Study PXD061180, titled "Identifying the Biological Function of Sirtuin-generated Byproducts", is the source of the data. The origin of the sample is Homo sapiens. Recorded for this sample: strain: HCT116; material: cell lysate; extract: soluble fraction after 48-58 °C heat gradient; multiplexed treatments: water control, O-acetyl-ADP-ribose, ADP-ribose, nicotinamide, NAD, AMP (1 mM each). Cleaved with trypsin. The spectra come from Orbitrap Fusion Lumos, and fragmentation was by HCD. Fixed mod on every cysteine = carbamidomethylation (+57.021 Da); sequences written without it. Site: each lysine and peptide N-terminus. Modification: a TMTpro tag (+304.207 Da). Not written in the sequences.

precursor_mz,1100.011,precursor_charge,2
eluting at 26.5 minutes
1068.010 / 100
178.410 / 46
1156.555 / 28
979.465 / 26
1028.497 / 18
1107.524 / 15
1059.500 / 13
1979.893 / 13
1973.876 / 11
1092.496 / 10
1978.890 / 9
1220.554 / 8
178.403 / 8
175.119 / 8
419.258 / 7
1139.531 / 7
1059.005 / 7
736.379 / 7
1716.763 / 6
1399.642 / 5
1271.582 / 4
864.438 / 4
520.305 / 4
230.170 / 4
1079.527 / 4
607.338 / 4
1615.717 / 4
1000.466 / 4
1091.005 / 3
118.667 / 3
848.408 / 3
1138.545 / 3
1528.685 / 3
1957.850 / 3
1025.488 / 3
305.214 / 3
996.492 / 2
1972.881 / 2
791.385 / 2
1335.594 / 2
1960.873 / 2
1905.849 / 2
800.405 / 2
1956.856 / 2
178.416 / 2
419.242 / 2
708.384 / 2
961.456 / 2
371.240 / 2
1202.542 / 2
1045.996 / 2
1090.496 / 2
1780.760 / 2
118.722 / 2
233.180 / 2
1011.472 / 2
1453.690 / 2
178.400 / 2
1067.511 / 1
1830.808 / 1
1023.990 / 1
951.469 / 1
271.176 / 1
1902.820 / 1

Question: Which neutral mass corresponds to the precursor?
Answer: 2198.007 Da; that is (m/z − 1.00728) times 2.

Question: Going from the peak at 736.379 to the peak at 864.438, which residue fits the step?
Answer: The match is glutamine (Q): gap 128.059, residue mass 128.059.

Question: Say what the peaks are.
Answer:
| m/z | ion |
|---|---|
| 175.119 | y1 +R |
| 419.242 | y3 +MI |
| 791.385 | y6 +GWE |
| 848.408 | y7 +G |
| 1092.496 | y9 +PM[Oxidation] |
| 1220.554 | y10 +Q |
| 419.258 | b1 +N |
| 520.305 | b2 +T |
| 607.338 | b3 +S |
| 736.379 | b4 +E |
| 864.438 | b5 +Q |
| 979.465 | b6 +D |
| 1107.524 | b7 +Q |
| 1780.760 | b13 |
| 271.176 | y2-17 |
| 1028.497 | y9-64 |
| 1156.555 | y10-64 |
| 1202.542 | y10-18 |
| 1271.582 | y11-64 |
| 1399.642 | y12-64 |
| 1528.685 | y13-64 |
| 1615.717 | y14-64 |
| 1716.763 | y15-64 |
| 961.456 | b6-18 |
| 1090.496 | b7-17 |
| 708.384 | a4 |
| 951.469 | a6 |
| 1079.527 | a7 |
| 1068.010 | prec-64(2+) |
| 1091.005 | prec-18(2+) |
| 305.214 | intact tag |

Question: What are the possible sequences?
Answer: NTSEQDQPM[Oxidation]GGWEMIR
Confidence: confident
Competing matches: none found